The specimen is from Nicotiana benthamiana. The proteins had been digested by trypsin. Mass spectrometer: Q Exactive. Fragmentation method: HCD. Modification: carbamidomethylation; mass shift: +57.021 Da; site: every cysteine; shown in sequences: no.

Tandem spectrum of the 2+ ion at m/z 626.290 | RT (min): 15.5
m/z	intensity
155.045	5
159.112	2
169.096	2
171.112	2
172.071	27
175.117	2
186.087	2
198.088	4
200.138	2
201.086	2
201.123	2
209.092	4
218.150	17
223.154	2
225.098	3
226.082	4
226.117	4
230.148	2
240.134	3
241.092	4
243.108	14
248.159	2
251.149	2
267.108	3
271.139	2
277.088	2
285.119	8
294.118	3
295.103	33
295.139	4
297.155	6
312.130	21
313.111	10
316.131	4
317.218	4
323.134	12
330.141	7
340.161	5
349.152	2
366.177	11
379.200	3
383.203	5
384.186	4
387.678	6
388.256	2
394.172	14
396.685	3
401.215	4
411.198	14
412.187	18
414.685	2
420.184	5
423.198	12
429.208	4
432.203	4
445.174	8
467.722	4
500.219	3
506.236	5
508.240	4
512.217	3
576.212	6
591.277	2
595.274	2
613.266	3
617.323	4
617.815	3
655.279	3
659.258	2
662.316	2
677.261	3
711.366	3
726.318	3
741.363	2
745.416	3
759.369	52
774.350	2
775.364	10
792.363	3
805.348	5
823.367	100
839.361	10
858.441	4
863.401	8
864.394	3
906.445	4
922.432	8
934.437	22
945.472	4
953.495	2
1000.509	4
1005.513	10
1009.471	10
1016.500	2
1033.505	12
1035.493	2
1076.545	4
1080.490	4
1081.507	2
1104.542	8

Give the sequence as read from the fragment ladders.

The precursor's neutral mass is 1250.565 Da, given m/z 626.290 and charge 2+.

The y ladder begins at 19.018 (water plus a proton) and is read from the C-terminus:
y2 248.159: +229.141 = a gap, perhaps K + T
y3 379.200: +131.041 = M
y4 508.240: +129.040 = E
y5 655.279: +147.039 = M(+15.99)
y6 726.318: +71.039 = A
y7 823.367: +97.049 = P
y8 922.432: +99.065 = V
y9 1009.471: +87.039 = S
y10 1080.490: +71.019 = A
From the last y ion to the intact peptide (MH+): 171.08 = a gap, perhaps G + N

Take a proton (1.007) as the start and read the b series from the N-terminus:
b2 172.071: +171.064 = a gap, perhaps G + N
b3 243.108: +71.037 = A
b4 330.141: +87.033 = S
b5 429.208: +99.067 = V

So far the sequence reads [gap 171.064]ASVPAM[Oxidation]EM[gap 229.141], with masses in place of the unread parts.

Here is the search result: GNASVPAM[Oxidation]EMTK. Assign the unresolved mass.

171.064 Da is GN, whose residues add up to 171.064.
229.141 Da is TK, whose residues add up to 229.143.
The peptide's calculated mass is 1250.564 Da.

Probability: 98%
Assigned peaks: {"823.37": "y7+", "759.37": "y7-CH4SO+", "172.07": "b2+", "312.13": "b4-H2O+", "412.19": "y7++", "411.20": "b5-H2O+", "243.11": "b3+", "1009.47": "y9+", "313.11": "b4-NH3+", "922.43": "y8+", "445.17": "internal PAM[Oxidation]E", "330.14": "b4+", "576.21": "internal PAM[Oxidation]EM", "155.05": "b2-NH3+", "805.35": "y7-H2O+", "226.08": "b3-NH3+", "858.44": "y8-CH4SO+", "945.47": "y9-CH4SO+", "429.21": "b5+", "316.13": "internal PAM[Oxidation]", "508.24": "y4+", "1080.49": "y10+", "401.22": "a5+", "677.26": "internal PAM[Oxidation]EMT", "655.28": "y5+", "379.20": "y3+", "726.32": "y6+", "225.10": "b3-H2O+", "591.28": "y5-CH4SO+", "248.16": "y2+", "1016.50": "y10-CH4SO+", "662.32": "y6-CH4SO+", "230.15": "y2-H2O+"}